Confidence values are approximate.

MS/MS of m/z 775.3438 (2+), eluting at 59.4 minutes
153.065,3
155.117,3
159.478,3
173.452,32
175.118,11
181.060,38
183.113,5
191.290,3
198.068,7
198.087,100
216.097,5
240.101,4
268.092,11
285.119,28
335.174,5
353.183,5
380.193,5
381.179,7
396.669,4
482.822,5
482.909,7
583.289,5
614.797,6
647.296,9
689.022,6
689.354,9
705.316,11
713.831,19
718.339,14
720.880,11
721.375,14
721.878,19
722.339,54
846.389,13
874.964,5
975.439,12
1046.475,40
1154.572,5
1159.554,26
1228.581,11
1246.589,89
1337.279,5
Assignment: NMSIEEQAEEVDR (strong)
PTMs: none | Molecular formula: C61H100N18O27S | Calculated mass: 1548.6726 Da | Mass error: +0.3 ppm | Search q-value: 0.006 | From protein: Inosine-5'-monophosphate dehydrogenase (guaB, C0CXN8) | Location: 73-85 | Measured neutral mass: 1548.673 Da | Residues the ladder does not order: N1-E5, E9-D12
Matched peaks: 175.118 [y1], 647.296 [y5], 718.339 [y6], 846.389 [y7], 975.439 [y8]

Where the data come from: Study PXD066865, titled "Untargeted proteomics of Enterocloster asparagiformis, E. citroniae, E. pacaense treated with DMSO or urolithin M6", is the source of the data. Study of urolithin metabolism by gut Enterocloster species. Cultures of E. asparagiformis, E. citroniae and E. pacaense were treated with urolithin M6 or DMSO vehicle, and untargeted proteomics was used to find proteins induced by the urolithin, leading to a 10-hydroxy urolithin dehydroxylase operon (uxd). The proteins underwent trypsin digestion. Measured on Orbitrap Fusion.